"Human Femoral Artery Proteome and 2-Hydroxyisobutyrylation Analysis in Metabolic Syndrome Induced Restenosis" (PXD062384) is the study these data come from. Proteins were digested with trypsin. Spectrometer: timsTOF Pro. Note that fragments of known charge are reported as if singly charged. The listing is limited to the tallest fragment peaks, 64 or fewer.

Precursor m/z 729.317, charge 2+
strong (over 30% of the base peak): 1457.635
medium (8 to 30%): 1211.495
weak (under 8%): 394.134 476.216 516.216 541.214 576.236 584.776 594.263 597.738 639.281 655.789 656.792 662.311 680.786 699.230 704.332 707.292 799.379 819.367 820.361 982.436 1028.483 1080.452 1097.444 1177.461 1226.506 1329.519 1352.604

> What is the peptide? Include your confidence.
FVNDYDKDNDGR
How sure: 0.99

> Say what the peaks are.
b4 at 476.216, y5 at 576.236, y10-NH3(2+) at 597.738, b5 at 639.281, y11(2+) at 655.789, y6 at 704.332, y7 at 819.367, y8 at 982.436, y9 at 1097.444, y10 at 1211.495, b10 at 1226.506, precursor at 1457.635

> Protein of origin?
Reticulocalbin-2 (RCN2, Q14257), residues 235 to 246.

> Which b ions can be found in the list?
b4, b5 and b10.